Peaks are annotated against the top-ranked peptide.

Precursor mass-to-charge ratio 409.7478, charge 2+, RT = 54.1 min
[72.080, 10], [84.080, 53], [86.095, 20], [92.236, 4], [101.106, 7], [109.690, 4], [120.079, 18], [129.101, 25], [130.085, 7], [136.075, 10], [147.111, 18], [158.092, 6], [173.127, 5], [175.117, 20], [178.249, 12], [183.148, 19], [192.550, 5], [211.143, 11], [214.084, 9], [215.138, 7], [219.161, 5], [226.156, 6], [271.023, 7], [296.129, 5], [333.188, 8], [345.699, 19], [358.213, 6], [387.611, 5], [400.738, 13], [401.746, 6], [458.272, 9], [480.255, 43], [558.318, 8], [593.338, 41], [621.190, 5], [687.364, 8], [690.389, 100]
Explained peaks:
y1: 175.117
y3: 333.188
y4: 480.255
y5: 593.338
y6: 690.389
y6++: 345.699
b2: 226.156
y1-NH3: 158.092
a1: 101.106
p-H2O++: 400.738
internal-PL-CO: 183.148
internal-PL: 211.143
internal-PLF: 358.213
K-NH3 immonium: 84.080
L/I immonium: 86.095
F immonium: 120.079
Peptide: KPLFASR (99%)
Elemental formula: C38H63N11O9
Monoisotopic mass: 817.4810 Da
Precursor error: +0.0 ppm
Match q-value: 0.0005

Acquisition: Experimental condition: organism: Saccharomyces cerevisiae. Digestion of the proteins employed trypsin. Fragmentation was carried out by HCD.